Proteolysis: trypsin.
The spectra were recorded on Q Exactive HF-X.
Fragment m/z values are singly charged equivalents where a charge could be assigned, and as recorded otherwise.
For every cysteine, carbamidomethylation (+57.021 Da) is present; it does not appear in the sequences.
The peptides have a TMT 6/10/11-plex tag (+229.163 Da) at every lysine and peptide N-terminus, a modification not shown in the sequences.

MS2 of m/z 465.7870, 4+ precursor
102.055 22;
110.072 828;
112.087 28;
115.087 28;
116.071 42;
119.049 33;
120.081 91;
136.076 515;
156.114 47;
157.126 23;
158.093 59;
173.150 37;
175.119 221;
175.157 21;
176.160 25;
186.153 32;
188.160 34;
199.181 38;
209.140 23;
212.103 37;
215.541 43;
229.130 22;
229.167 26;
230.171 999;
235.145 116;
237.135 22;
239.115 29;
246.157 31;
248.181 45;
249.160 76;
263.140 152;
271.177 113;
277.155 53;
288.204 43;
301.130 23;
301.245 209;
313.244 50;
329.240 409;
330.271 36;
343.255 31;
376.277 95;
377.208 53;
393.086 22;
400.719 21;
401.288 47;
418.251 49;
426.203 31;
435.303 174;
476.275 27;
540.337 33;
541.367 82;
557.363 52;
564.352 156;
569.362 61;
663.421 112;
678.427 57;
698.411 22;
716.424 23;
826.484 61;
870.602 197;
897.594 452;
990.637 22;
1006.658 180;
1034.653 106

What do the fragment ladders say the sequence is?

A neutral mass of 1859.119 Da follows from the precursor at m/z 465.7870 with charge 4+.

y fragments, read from the C-terminus, starting with one water and one proton (19.018):
y1 175.119: +156.101 = R
y2 288.204: +113.085 = L/I
y3 401.288: +113.084 = L/I
y4 564.352: +163.064 = Y
y5 663.421: +99.069 = V
y6 826.484: +163.063 = Y
Intact peptide (MH+) less the final y ion: 1033.64 = residues not identified by this step

b ions read from the N-terminal end; the starting point is a proton (1.007):
b1 329.240: +328.233 = V with the terminal +229.16
b3 540.337: +211.097 = possibly N + P
b4 897.594: +357.257 = K(+229.16)
b5 1034.653: +137.059 = H

Combined: V<211.097>KHYVYLLR. These steps give only the mass of each gap. L stands for leucine or isoleucine, which have the same mass.

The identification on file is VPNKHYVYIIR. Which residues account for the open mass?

PN weighs 211.096, for the gap of 211.097.
Total: 1859.119 Da calculated, 1859.119 Da from the precursor.

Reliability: secure
Annotated peaks: imm. H 110.072 | imm. R-17 112.087 | imm. Y 136.076 | y1-17 158.093 | y1 175.119 | int(PN) 212.103 | whole tag 230.171 | int(YV-28) 235.145 | int(YI-28) 249.160 | int(YV) 263.140 | y2-17 271.177 | int(YI) 277.155 | y2 288.204 | int(HY) 301.130 | a1 301.245 | b1 329.240 | y3 401.288 | int(YVY) 426.203 | b3 540.337 | y4 564.352 | int(PNK) 569.362 | y5 663.421 | y6 826.484 | b4 897.594 | a5 1006.658 | b5 1034.653